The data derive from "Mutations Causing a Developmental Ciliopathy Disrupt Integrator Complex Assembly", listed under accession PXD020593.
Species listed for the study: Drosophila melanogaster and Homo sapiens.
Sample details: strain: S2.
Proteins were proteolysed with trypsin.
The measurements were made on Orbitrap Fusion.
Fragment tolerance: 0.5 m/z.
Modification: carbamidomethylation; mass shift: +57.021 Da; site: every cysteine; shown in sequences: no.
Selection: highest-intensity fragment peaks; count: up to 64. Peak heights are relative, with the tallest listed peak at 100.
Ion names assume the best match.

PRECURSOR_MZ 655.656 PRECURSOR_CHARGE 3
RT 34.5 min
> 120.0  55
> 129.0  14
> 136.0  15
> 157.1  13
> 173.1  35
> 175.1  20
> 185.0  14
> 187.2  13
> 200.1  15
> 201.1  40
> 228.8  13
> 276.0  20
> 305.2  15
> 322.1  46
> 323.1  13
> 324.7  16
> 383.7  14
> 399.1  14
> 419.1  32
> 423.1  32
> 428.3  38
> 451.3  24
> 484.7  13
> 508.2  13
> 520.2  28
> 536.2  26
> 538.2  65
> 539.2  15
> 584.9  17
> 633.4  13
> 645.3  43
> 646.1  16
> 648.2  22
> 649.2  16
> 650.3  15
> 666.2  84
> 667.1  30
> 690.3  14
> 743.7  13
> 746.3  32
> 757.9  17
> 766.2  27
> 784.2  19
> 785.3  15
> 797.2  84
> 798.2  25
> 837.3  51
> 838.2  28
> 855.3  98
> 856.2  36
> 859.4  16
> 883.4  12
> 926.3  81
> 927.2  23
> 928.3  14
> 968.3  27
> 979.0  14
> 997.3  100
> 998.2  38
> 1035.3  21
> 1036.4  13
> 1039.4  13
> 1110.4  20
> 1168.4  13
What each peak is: 175.1 (y1 +R) | 322.1 (y2 +F) | 451.3 (y3 +E) | 538.2 (y4 +S) | 666.2 (y5 +Q) | 797.2 (y6 +M) | 399.1 (y6++) | 926.3 (y7 +E) | 997.3 (y8 +A) | 1110.4 (y9 +I) | 423.1 (b4) | 536.2 (b5 +I) | 784.2 (b7 +FT) | 855.3 (b8 +A) | 428.3 (b8++) | 968.3 (b9 +I) | 484.7 (b9++) | 1039.4 (b10 +A) | 1168.4 (b11 +E) | 584.9 (b11++) | 757.9 (b14++ +MQS) | 157.1 (y1-H2O) | 648.2 (y5-H2O) | 766.2 (b7-H2O) | 419.1 (b8-H2O++) | 508.2 (a5) | 520.2 (b10++ or y4-H2O) | 120.0 (Imm-F) | 539.2 (y4 isotope) | 667.1 (y5 isotope) | 798.2 (y6 isotope) | 856.2 (b8 isotope) | 927.2 (y7 isotope) | 998.2 (y8 isotope)
Peptide call: AVHDIFTAIAEMQSEFR
Confidence in the match: almost certain
PTMs: none; Formula: C87H133N23O27S; Calculated monoisotopic mass: 1963.9462 Da; Intensity explained: 68%; Cleavages seen: 12 of 16; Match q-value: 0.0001; Protein match: EG:BACR25B3.9 protein (Klp3A, Q9XZ29); Residues whose order the peaks leave open: A1-D4, F6-T7